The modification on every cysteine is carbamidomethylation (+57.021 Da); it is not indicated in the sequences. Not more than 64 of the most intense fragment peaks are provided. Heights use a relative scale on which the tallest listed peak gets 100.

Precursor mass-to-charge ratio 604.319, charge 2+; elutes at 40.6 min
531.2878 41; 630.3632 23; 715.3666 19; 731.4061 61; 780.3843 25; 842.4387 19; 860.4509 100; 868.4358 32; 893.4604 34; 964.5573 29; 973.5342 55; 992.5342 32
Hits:
- SFIETVLENR [0.99]
Modifications: none | Elemental formula: C53H86N14O18 | Share of listed intensity explained: 64% | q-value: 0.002 | Neutral mass: 1206.623 Da | Order taken from the database: S1-F2, L7-R10
Labelled peaks:
531.2878 y4+
630.3632 y5+
731.4061 y6+
842.4387 y7-H2O+
860.4509 y7+
973.5342 y8+

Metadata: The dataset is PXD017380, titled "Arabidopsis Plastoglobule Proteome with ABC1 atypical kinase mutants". The sample originates from Arabidopsis thaliana. The sample was digested using trypsin. MS used: Q Exactive.